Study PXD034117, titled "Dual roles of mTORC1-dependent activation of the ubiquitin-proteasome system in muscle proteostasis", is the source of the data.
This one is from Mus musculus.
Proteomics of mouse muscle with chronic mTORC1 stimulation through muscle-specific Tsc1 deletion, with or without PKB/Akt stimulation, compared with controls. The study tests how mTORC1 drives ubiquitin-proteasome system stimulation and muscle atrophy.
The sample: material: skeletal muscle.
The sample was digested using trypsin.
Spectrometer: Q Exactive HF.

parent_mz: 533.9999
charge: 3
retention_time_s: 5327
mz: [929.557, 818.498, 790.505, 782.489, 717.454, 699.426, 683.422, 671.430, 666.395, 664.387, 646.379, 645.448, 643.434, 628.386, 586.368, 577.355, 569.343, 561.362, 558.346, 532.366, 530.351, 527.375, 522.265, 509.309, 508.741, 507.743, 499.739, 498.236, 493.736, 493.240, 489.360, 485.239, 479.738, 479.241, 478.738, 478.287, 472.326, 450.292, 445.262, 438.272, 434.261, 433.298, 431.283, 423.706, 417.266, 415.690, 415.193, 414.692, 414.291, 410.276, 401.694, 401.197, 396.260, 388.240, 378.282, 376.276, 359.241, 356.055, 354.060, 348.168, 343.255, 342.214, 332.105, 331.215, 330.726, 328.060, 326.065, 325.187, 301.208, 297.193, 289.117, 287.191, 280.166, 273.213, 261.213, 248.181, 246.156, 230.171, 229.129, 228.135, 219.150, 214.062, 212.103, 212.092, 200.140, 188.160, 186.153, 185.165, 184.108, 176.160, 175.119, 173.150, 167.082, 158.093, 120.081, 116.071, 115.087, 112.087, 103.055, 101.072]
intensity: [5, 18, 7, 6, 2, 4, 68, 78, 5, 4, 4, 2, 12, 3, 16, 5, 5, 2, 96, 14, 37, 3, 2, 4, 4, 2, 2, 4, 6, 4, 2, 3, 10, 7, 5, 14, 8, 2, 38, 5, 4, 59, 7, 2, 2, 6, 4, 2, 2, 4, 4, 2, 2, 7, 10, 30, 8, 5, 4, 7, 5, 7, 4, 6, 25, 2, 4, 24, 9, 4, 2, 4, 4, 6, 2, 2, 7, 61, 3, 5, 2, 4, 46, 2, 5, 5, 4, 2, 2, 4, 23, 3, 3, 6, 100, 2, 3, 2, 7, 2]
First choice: [TMT6plex]-ASGLLFVPNILAR [99%]
Modifications: a TMT 6/10/11-plex tag on the N-terminus
Matched intensity: 66%
Cleavages seen: 12 of 12
Protein match: Endonuclease G, mitochondrial (Endog, O08600)
Protein positions: 270-282
Organism: Mus musculus
Neutral mass: 1598.978 Da
Residues the ladder does not order: none
Peak identities: 120.081 (imm F), 558.346 (b4), 671.430 (b5), 683.422 (y6), 230.171 (tag ion), 212.103 (internal PN), 445.262 (b3), 530.351 (a4), 325.187 (internal PNI), 175.119 (y1), 818.498 (b6), 586.368 (y5), 643.434 (a5), 301.208 (b1), 359.241 (y3), 472.326 (y4), 790.505 (a6), 388.240 (b2), 246.156 (y2), 342.214 (y6++), 782.489 (y7), 158.093 (y1-NH3), 273.213 (a1), 666.395 (y6-NH3), 200.140 (internal NI-CO), 438.272 (internal PNIL), 929.557 (y8), 569.343 (y5-NH3), 228.135 (internal NI), 509.309 (internal PNILA), 229.129 (y2-NH3), 184.108 (internal PN-CO), 112.087 (imm R-NH3), 417.266 (a3)